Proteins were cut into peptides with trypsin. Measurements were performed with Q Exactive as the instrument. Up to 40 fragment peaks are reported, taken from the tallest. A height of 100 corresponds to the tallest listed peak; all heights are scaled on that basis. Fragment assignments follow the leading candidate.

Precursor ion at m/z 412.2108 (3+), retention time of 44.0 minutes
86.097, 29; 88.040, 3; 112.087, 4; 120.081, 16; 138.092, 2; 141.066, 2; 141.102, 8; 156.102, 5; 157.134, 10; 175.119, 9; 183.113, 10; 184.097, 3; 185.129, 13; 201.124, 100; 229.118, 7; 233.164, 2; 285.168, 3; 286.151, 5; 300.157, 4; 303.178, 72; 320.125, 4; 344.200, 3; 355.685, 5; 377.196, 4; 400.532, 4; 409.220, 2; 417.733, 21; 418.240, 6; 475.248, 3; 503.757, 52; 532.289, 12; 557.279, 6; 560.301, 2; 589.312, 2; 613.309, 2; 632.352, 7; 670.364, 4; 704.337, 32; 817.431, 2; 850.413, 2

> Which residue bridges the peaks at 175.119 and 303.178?
The distance between the peaks is 128.059, which fits the residue mass of glutamine (Q), 128.059.

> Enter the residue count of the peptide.
10 residues.

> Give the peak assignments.
y1 (175.119), y2 (303.178), y5++ (344.200), y6++ (417.733), y7++ (475.248), y8++ (503.757), y9++ (560.301), b2 (229.118), b7 (817.431), b7++ (409.220), y2-H2O (285.168), y2-NH3 (286.151), y4-NH3 (557.279), y5-NH3 (670.364), a1 (88.040), a2 (201.124), int(GDF) (320.125), int(DFIR) (532.289), Imm-L/I (86.097), Imm-R-NH3 (112.087), Imm-F (120.081)

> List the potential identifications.
DLGDFIRDQR
ID confidence: 0.99
Other possibilities: none in contention

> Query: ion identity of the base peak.
Peak at m/z 201.124, assigned a2: the first 2 residues (DL), charge 1+, minus CO.